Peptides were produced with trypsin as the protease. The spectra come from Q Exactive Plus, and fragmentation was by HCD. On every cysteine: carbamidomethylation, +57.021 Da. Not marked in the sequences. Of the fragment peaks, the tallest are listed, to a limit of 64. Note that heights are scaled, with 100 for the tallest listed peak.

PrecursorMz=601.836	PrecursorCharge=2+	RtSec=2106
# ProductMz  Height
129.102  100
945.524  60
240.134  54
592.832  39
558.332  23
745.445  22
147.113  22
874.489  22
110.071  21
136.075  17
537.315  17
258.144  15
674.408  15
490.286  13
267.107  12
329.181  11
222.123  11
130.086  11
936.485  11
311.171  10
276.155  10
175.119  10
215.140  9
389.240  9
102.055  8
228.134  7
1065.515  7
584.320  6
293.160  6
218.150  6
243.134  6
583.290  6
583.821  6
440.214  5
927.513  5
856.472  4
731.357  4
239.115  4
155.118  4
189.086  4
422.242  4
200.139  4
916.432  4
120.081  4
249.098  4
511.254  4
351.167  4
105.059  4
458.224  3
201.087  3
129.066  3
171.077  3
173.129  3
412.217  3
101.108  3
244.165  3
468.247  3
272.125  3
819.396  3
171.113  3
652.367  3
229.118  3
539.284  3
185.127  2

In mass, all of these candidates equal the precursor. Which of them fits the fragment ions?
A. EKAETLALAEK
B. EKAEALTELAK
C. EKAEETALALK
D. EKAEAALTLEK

Result: D, EKAEAALTLEK.

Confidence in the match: 99%
Peak annotations: 101.108 Imm-K | 102.055 a(1) | 129.102 y(1)-H2O | 130.086 y(1)-NH3 | 147.113 y(1) | 185.127 internal-AL | 200.139 internal-KA | 201.087 internal-AE | 215.140 internal-LT | 240.134 b(2)-H2O | 243.134 internal-LE | 258.144 b(2) | 272.125 internal-AEA | 276.155 y(2) | 311.171 b(3)-H2O | 329.181 b(3) | 389.240 y(3) | 440.214 b(4)-H2O | 458.224 b(4) | 490.286 y(4) | 511.254 b(5)-H2O | 537.315 y(10)++ | 592.832 prec-H2O++ | 674.408 y(6) | 745.445 y(7) | 856.472 y(8)-H2O | 874.489 y(8) | 927.513 b(9) | 945.524 y(9)